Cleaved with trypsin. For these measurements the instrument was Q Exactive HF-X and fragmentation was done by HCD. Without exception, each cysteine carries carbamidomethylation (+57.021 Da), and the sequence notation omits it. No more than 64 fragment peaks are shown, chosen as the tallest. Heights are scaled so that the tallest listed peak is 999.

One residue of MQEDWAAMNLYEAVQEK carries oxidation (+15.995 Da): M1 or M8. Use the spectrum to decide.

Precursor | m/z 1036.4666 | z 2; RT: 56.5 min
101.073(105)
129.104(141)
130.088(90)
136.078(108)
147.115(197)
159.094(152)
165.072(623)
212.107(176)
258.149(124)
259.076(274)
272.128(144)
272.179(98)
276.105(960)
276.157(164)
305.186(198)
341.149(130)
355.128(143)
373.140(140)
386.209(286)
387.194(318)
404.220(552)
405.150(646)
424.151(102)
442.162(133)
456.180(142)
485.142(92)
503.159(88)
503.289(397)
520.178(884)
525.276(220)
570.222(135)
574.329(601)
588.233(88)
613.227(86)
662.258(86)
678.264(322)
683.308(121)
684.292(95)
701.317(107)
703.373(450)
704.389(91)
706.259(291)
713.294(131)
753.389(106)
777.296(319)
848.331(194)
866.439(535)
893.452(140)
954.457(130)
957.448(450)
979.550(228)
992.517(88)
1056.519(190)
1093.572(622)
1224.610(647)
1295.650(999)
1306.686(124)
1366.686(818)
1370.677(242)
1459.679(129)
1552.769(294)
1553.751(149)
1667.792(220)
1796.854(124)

The modification lies on M1, hence M[Oxidation]QEDWAAMNLYEAVQEK. It is M1, and not M8, that fits b2 at 276.105, b4 at 520.178 and y11 at 1295.650.

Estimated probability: 90%
Annotated peaks: 101.073 [imm(Q)]; 129.104 [y1-H2O]; 130.088 [y1-NH3]; 136.078 [imm(Y)]; 147.115 [y1]; 159.094 [imm(W)]; 212.107 [b2-CH4SO]; 258.149 [y2-H2O]; 259.076 [b2-NH3]; 276.105 [b2]; 276.157 [y2]; 341.149 [b3-CH4SO]; 386.209 [y3-H2O]; 387.194 [y3-NH3]; 404.220 [y3]; 405.150 [b3]; 456.180 [b4-CH4SO]; 503.289 [y4]; 520.178 [b4]; 574.329 [y5]; 678.264 [a5]; 703.373 [y6]; 706.259 [b5]; 713.294 [b6-CH4SO]; 777.296 [b6]; 848.331 [b7]; 866.439 [y7]; 1093.572 [y9]; 1224.610 [y10]; 1295.650 [y11]; 1366.686 [y12]; 1552.769 [y13]; 1667.792 [y14]; 1796.854 [y15]
Probable co-eluting peptide: EENSQISNLVGM[Oxidation]LDGYSAK, 2+, precursor 1036.00. Ions: 305.186 [y3]; 373.140 [b3]; 525.276 [y5]; 588.233 [b5]; 701.317 [b6]; 753.389 [y7]; 957.448 [y9]; 1056.519 [y10]; 1370.677 [y13]